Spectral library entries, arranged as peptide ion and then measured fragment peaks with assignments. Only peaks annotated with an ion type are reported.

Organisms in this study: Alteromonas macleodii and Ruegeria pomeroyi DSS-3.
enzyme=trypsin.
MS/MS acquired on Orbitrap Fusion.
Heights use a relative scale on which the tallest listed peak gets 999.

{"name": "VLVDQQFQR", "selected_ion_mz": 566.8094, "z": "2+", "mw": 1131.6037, "m_z": [158.092, 175.119, 185.165, 187.108, 213.160, 215.102, 244.093, 257.123, 276.134, 286.150, 303.177, 312.228, 328.187, 343.161, 372.150, 433.221, 450.246, 471.219, 561.280, 578.304, 689.337, 706.362, 804.363, 821.389, 903.433, 920.457, 1033.541], "RelativeIntensity": [39, 257, 999, 38, 704, 53, 59, 21, 33, 57, 130, 23, 30, 43, 40, 52, 148, 26, 33, 153, 119, 502, 73, 799, 57, 971, 125], "assignment": ["y_1-17", "y_1", "a_2", "internal VD-28", "b_2", "internal VD", "internal DQ", "internal QQ", "internal QF", "y_2-17", "y_2", "b_3", "internal LVD", "internal VDQ", "internal DQQ", "y_3-17", "y_3", "internal VDQQ", "y_4-17", "y_4", "y_5-17", "y_5", "y_6-17", "y_6", "y_7-17", "y_7", "y_8"]}
Probability: 0.99

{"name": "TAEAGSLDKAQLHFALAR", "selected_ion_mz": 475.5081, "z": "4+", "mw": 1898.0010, "m_z": [155.081, 158.092, 173.092, 175.119, 246.158, 357.706, 359.240, 430.277, 461.602, 509.617, 513.796, 533.293, 577.344, 635.355, 691.898, 714.402, 735.410, 799.443, 827.489, 955.539, 1026.585], "RelativeIntensity": [309, 141, 999, 674, 98, 166, 129, 342, 69, 179, 151, 228, 714, 206, 124, 481, 134, 157, 219, 175, 165], "assignment": ["b_2-18", "y_1-17", "b_2", "y_1", "y_2", "y_6^2", "y_3", "y_4", "y_12^3", "y_14^3", "y_9^2", "y_15^3", "y_5", "y_11^2", "y_12^2", "y_6", "y_13^2", "y_15^2", "y_7", "y_8", "y_9"]}
Probability: 0.99

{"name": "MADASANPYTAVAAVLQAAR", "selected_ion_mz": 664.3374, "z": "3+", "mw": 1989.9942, "m_z": [158.092, 175.090, 175.119, 203.085, 242.150, 246.156, 313.187, 317.193, 318.112, 445.250, 558.336, 657.406, 661.255, 728.441, 799.479, 898.542, 969.589, 1004.419], "RelativeIntensity": [194, 320, 837, 333, 457, 211, 218, 291, 276, 417, 768, 605, 333, 835, 999, 379, 343, 190], "assignment": ["y_1-17", "a_2", "y_1", "b_2", "internal AVA", "y_2", "internal LQA", "y_3", "b_3", "y_4", "y_5", "y_6", "b_7", "y_7", "y_8", "y_9", "y_10", "b_10-18"]}
Probability: 0.99

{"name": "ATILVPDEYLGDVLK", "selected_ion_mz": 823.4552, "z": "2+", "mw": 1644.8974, "m_z": [155.081, 173.092, 185.165, 187.144, 199.180, 213.087, 213.159, 215.139, 227.175, 260.196, 268.165, 272.124, 286.175, 310.212, 326.243, 328.222, 342.129, 359.264, 371.264, 381.248, 399.259, 427.291, 474.292, 480.318, 505.192, 531.313, 574.794, 618.276, 644.396, 675.298, 807.459, 936.501, 1051.528, 1130.572, 1148.582, 1247.650, 1360.734], "RelativeIntensity": [31, 61, 40, 28, 51, 49, 58, 46, 99, 28, 679, 23, 395, 18, 24, 58, 105, 37, 122, 42, 356, 23, 40, 64, 102, 126, 64, 55, 72, 21, 54, 82, 42, 26, 999, 144, 60], "assignment": ["b_2-18", "b_2", "internal LV-28", "internal TI-28", "internal IL-28", "internal PD", "internal LV", "internal TI", "internal IL", "y_2", "b_3-18", "internal GDV", "b_3", "internal LVP", "internal ILV", "internal TIL", "internal PDE", "y_3", "a_4", "b_4-18", "b_4", "internal TILV", "y_4", "b_5-18", "internal PDEY", "y_5", "y_10^2", "internal PDEYL", "y_6", "internal PDEYLG", "y_7", "y_8", "y_9", "y_10-18", "y_10", "y_11", "y_12"]}
Probability: 0.99

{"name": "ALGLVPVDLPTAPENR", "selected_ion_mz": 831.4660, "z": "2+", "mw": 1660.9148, "m_z": [157.133, 169.133, 171.113, 175.119, 185.128, 197.128, 242.150, 270.181, 284.197, 289.162, 296.197, 310.212, 312.155, 327.239, 355.233, 383.266, 409.281, 425.239, 426.307, 454.303, 498.231, 515.257, 586.295, 604.817, 687.341, 767.370, 784.394, 880.455, 897.478, 1012.505, 1111.575, 1190.625, 1191.606, 1208.627, 1307.696], "RelativeIntensity": [52, 59, 47, 27, 92, 54, 331, 102, 50, 55, 37, 36, 141, 277, 244, 19, 57, 58, 109, 52, 25, 82, 24, 36, 16, 23, 298, 11, 287, 91, 32, 22, 34, 999, 70], "assignment": ["a_2", "internal VP-28", "internal LG", "y_1", "b_2", "internal VP", "b_3", "internal GLV", "internal LGL", "y_2", "internal VPV", "internal LVP", "internal PVD", "a_4", "b_4", "internal LGLV", "internal LVPV", "internal PVDL", "a_5", "b_5", "y_4-17", "y_4", "y_5", "y_11^2", "y_6", "y_7-17", "y_7", "y_8-17", "y_8", "y_9", "y_10", "y_11-18", "y_11-17", "y_11", "y_12"]}
Probability: 0.99